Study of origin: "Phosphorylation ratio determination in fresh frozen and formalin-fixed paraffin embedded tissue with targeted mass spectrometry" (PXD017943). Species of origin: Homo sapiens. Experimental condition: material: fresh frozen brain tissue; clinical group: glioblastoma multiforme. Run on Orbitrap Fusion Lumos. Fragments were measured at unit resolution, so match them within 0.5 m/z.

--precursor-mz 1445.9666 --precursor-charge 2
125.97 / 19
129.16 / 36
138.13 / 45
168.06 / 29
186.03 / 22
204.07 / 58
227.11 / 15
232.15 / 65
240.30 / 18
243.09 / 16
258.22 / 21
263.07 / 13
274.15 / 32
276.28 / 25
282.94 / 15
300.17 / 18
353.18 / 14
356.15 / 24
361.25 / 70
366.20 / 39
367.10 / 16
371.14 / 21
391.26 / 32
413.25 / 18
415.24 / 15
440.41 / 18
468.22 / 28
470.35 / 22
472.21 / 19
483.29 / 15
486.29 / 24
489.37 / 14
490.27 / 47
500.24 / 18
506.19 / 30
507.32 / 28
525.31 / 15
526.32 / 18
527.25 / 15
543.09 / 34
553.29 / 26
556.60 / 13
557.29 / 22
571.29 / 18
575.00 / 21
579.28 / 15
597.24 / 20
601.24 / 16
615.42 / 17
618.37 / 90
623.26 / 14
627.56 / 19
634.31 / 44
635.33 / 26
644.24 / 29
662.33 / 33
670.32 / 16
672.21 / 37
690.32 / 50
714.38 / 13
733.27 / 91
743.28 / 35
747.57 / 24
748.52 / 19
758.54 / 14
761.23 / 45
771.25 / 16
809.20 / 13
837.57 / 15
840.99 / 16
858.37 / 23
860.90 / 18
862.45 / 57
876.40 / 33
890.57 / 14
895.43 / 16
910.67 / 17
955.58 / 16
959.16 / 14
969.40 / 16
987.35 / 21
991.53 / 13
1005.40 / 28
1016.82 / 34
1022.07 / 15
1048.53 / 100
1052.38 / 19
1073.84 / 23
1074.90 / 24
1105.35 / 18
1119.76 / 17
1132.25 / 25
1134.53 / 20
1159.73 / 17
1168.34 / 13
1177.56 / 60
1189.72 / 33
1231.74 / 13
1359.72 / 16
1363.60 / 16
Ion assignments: y2 +GR at 232.15; y3 +E at 361.25; y4 +E at 490.27; y5 +Q at 618.37; y6 +D at 733.27; y7 +E at 862.45; y8 +E at 991.53; y9 +G at 1048.53; y10 +E at 1177.56; y12 +GE at 1363.60; y17++ at 1016.82; b4-H3PO4 at 371.14; b5-H3PO4 at 486.29; b6-H3PO4 at 543.09; b6-H2O at 623.26; b7-H3PO4 at 690.32; b8-H3PO4 at 761.23; b9-H3PO4 at 876.40; b10-H3PO4 at 1005.40; b11-H3PO4 at 1134.53; a3 at 274.15
Possible peptides:
* DGES(+79.97)DGFADEEES(+79.97)GEEGEEDQEEGR [high, 99%]
Modified residues: phosphorylation on S4 and phosphorylation on S13; Chemical formula: C105H153N29O63P2; Intensity explained: 36%; Precursor neutral mass: 2889.919 Da; Residues the ladder does not order: D1-A8, D9-S13, G14-E15, G24-R25